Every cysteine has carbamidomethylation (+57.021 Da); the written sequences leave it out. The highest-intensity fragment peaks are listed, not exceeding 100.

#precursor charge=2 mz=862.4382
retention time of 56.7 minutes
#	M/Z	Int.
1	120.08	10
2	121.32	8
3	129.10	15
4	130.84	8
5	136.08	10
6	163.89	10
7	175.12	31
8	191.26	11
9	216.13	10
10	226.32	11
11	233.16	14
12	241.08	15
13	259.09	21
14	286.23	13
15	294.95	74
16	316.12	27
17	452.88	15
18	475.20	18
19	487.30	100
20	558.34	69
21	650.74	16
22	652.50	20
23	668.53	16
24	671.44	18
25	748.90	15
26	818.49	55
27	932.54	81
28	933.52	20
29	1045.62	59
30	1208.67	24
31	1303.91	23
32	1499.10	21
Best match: GEEEAYLNFIAPSKR
Conf.: 0.99
Modifications: none
Monoisotopic mass: 1722.8577 Da
Precursor mass error: +2.4 ppm
Peak annotations: [(487.30, "y4"), (932.54, "y8"), (558.34, "y5"), (1045.62, "y9"), (818.49, "y7"), (175.12, "y1"), (316.12, "b3"), (259.09, "EE internal"), (241.08, "EE-H2O internal"), (136.08, "imm Y"), (120.08, "imm F")]

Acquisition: Material from Homo sapiens was analysed. The digesting enzyme was trypsin. Fragmented using HCD.